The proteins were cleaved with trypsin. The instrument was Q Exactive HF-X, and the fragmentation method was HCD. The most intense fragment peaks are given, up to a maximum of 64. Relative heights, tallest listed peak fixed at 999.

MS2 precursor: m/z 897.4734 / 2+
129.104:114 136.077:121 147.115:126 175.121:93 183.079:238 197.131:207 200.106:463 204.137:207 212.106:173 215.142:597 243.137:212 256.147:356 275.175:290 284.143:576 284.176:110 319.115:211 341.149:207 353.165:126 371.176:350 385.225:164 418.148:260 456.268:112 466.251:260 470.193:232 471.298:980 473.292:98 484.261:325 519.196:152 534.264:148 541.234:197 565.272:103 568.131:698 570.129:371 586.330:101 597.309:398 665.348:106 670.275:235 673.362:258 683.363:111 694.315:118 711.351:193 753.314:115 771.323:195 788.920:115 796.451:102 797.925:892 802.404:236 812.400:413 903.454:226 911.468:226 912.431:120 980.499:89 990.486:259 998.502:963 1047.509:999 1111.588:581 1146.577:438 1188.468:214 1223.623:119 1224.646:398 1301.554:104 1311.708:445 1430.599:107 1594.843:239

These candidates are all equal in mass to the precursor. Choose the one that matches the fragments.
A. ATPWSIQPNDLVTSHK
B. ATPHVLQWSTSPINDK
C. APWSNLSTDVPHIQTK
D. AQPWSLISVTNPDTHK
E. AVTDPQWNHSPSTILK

The answer is D. In terms of matched b and y ions, the counts are 3 for A, 4 for B, 1 for C, 15 for D and 3 for E.

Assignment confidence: confident, 99%
Annotation: 147.12 y1, 284.18 y2, 385.23 y3, 597.31 y5, 711.35 y6, 812.40 y7, 911.47 y8, 998.50 y9, 1111.59 y10, 1311.71 y12, 1594.84 y14, 797.93 y14++, 200.11 b2, 683.36 b6, 796.45 b7, 129.10 y1-H2O, 980.50 y9-H2O, 788.92 y14-H2O++, 183.08 b2-NH3, 665.35 b6-H2O, 353.17 int PWS-H2O, 371.18 int PWS, 484.26 int PWSL